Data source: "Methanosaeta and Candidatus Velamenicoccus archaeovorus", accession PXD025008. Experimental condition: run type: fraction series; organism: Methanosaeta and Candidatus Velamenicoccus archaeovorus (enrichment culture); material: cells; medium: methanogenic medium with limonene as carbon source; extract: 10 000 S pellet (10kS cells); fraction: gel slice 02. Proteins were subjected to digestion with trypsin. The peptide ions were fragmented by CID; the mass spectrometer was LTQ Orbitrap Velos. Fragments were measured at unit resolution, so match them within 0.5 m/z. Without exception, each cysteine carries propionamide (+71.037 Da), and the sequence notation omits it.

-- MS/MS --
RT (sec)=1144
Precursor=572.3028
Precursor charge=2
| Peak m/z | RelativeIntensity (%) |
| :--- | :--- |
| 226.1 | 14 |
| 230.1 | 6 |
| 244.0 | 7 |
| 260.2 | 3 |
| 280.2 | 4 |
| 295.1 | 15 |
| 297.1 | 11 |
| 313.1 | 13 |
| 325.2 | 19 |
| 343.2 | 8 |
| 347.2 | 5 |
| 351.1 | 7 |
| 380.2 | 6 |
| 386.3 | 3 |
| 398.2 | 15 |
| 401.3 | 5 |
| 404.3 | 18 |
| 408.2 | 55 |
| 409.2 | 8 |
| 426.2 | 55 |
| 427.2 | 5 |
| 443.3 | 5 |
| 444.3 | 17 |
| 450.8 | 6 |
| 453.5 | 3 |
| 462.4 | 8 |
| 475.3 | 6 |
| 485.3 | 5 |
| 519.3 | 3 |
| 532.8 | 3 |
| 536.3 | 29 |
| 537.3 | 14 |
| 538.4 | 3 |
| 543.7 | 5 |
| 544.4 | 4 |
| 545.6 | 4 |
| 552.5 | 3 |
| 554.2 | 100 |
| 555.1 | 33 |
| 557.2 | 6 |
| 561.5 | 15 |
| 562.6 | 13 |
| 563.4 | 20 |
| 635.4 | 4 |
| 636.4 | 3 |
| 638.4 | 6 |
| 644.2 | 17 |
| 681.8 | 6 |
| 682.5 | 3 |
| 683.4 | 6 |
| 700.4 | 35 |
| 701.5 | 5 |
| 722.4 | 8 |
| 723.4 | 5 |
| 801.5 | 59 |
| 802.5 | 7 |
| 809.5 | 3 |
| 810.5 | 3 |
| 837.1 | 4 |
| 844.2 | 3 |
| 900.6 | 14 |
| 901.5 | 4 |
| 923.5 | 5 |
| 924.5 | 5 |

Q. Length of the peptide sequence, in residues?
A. Residue count: 11.

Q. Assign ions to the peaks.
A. 226.1 b2-18, 260.2 y2, 325.2 b3-18, 343.2 b3, 347.2 y3, 386.3 y4-18, 404.3 y4, 426.2 b4-18, 444.3 b4, 450.8 y9(2+), 475.3 y5, 563.4 parent-18(2+), 682.5 y7-18, 683.4 y7-17, 700.4 y7, 701.5 y7 iso1, 722.4 b7-18, 801.5 y8, 802.5 y8 iso1, 900.6 y9, 901.5 y9 iso1

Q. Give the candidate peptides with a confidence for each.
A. {"ENVTQPAGSIK": "98%"}

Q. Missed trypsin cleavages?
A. Missed sites: 0.

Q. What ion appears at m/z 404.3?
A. At m/z 404.3: y4, corresponding to the last 4 residues (GSIK), charge 1+.